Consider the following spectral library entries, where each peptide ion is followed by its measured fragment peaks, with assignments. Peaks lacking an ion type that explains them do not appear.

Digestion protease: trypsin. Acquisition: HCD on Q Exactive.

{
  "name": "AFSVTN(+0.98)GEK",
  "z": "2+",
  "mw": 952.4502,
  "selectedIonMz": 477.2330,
  "mz_values": [120.081, 129.102, 130.086, 147.113, 159.112, 187.107, 191.117, 219.112, 235.107, 288.134, 333.176, 448.203, 549.250, 648.320, 717.341, 735.350],
  "intensity_values": [100, 10, 5, 11, 8, 8, 75, 15, 4, 5, 25, 9, 30, 10, 4, 54],
  "label": ["Imm-F", "y1-H2O", "y1-NH3", "y1", "int(SV-CO)", "int(SV)", "a2", "b2", "int(FS)", "b3-H2O", "y3", "y4", "y5", "y6", "y7-H2O", "y7"]
}
Certainty: 99%

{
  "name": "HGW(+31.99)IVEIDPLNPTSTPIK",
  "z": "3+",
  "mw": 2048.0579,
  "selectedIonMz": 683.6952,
  "mz_values": [110.071, 130.086, 147.112, 183.149, 195.088, 211.144, 229.118, 313.156, 325.186, 357.249, 372.217, 395.145, 413.156, 526.239, 534.308, 545.330, 625.308, 646.378, 743.429, 754.350, 857.470, 867.432, 964.459, 982.460],
  "intensity_values": [13, 12, 19, 44, 31, 26, 26, 10, 35, 50, 18, 13, 47, 44, 10, 9, 40, 14, 100, 62, 58, 13, 14, 69],
  "label": ["Imm-H", "y1-NH3", "y1", "int(PL-CO)", "b2", "int(PL)", "int(VE)", "b5^2+", "int(PLN)", "y3", "y7^2+", "b3-H2O", "b3", "b4", "y10^2+", "y5", "b5", "y6", "y7", "b6", "y8", "b7", "b8-H2O", "b8"]
}
Certainty: 90%

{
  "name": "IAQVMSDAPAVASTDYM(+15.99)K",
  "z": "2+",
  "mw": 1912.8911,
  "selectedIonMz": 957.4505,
  "mz_values": [185.128, 200.102, 200.138, 228.134, 268.165, 294.147, 299.171, 313.187, 339.201, 384.257, 412.253, 457.208, 673.282, 696.318, 760.314, 767.355, 831.356, 930.423, 1034.514, 1098.509, 1169.531, 1371.600, 1502.637],
  "intensity_values": [23, 18, 15, 16, 9, 9, 22, 100, 10, 16, 20, 13, 13, 17, 18, 19, 18, 9, 36, 37, 20, 12, 15],
  "label": ["b2", "int(AQ)", "int(QV-CO)", "int(QV)", "int(PAV)", "y2", "int(AQV)", "b3", "int(APAV)", "a4", "b4", "y3", "y5", "y6-CH4SO", "y6", "y7-CH4SO", "y7", "y8", "y10-CH4SO", "y10", "y11", "y13", "y14"]
}
Certainty: 99%

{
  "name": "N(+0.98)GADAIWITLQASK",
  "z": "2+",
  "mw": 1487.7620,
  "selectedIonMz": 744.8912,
  "mz_values": [129.102, 145.061, 147.112, 159.092, 173.055, 187.071, 187.144, 215.139, 216.098, 234.146, 244.092, 305.181, 341.109, 343.198, 359.119, 401.217, 402.162, 412.144, 415.231, 416.214, 430.156, 433.241, 515.244, 543.237, 546.324, 647.372, 760.455, 946.535, 1059.618, 1130.654],
  "intensity_values": [10, 10, 11, 11, 25, 10, 10, 9, 9, 11, 24, 19, 50, 10, 37, 8, 11, 20, 8, 12, 63, 26, 17, 17, 22, 54, 51, 100, 24, 8],
  "label": ["y1-H2O", "a2", "y1", "Imm-W", "b2", "int(AD)", "int(IT-CO)", "int(IT)", "a3", "y2", "b3", "y3", "b4-H2O", "int(TLQ)", "b4", "int(WIT)", "a5", "b5-H2O", "y4-H2O", "y4-NH3", "b5", "y4", "a6", "b6", "y5", "y6", "y7", "y8", "y9", "y10"]
}
Certainty: 99%